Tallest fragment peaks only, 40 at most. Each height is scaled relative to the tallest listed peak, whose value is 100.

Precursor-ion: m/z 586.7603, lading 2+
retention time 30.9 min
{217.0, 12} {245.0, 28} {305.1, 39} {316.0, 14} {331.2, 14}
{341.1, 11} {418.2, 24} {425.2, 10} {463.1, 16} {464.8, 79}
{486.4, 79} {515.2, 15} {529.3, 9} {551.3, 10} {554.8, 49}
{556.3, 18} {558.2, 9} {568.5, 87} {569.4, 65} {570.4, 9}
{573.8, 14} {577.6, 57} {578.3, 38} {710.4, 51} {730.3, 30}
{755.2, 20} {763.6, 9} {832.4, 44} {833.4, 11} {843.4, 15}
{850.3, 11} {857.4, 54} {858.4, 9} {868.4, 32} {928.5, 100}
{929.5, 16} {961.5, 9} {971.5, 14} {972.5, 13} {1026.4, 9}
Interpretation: DEAM(+15.99)EYLSAK - 0.99
Modified residues: oxidation on M4; Chemical formula: C49H77N11O20S; Share of listed intensity explained: 50%; Backbone bonds with an ion: 7 of 9; Observed mass: 1171.506 Da
Assigned peaks:
| m/z | ion |
|---|---|
| 928.5 | y8 |
| 464.8 | y8(2+) |
| 577.6 | precursor-H2O(2+) |
| 857.4 | y7 |
| 710.4 | y6 |
| 305.1 | y3 |
| 868.4 | b7 |
| 245.0 | b2 |
| 418.2 | y4 |
| 755.2 | b6 |
| 463.1 | b4 |
| 929.5 | y8+i |
| 316.0 | b3 |
| 217.0 | a2 |
| 850.3 | b7-H2O |
| 858.4 | y7+i |
| 1026.4 | b9 |
| 529.3 | y9(2+) |

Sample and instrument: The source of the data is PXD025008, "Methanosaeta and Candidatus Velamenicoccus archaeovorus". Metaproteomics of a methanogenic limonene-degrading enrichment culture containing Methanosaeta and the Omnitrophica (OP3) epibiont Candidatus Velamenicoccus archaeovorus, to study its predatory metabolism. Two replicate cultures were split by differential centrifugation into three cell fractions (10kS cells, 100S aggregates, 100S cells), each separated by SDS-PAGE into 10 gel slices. Experimental condition: run type: fraction series; organism: Methanosaeta and Candidatus Velamenicoccus archaeovorus (enrichment culture); material: cells; medium: methanogenic medium with limonene as carbon source; extract: 10 000 S pellet (10kS cells); fraction: gel slice 01. Cleaved with trypsin. Mass spectrometer LTQ Orbitrap Velos, fragmentation CID. Fragment tolerance: 0.5 m/z.